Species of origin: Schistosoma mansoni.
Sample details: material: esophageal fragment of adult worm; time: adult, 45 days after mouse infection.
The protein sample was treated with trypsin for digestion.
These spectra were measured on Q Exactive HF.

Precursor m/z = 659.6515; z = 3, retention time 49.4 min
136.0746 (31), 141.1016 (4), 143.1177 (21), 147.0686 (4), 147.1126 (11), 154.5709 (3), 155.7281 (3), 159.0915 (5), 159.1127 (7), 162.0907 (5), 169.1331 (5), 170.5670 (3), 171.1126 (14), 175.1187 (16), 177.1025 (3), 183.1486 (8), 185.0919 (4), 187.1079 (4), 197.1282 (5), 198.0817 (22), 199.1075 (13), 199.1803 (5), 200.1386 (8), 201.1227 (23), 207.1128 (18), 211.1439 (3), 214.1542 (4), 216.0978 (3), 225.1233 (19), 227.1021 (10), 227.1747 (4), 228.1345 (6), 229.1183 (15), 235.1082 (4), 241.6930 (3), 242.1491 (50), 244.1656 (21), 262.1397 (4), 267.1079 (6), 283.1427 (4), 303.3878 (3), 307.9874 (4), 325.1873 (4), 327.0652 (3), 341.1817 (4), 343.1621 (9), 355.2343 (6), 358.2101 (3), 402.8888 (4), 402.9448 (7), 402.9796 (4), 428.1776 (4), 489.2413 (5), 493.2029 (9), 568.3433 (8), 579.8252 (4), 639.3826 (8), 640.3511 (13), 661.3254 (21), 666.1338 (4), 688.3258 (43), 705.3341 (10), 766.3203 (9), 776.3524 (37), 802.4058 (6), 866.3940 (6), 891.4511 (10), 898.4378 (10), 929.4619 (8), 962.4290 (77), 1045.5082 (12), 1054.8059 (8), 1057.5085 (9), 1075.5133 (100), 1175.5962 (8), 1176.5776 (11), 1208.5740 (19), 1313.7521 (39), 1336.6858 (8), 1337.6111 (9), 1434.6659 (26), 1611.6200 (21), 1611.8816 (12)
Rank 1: VENISPEYFEEHQSLR [0.99]
Modifications: none
Share of listed intensity explained: 18%
Backbone bonds with an ion: 8 of 15
Protein match: Putative rhoptry associated membrane antigen (A0A3Q0KHA7)
Location: 607-622
What each peak is: {"175.1187": "y1", "640.3511": "y5", "898.4378": "y7", "1045.5082": "y8", "1208.5740": "y9", "1434.6659": "y11", "229.1183": "b2", "343.1621": "b3", "358.2101": "y3-NH3", "866.3940": "y14-NH3^2", "201.1227": "a2", "136.0746": "immonium Y"}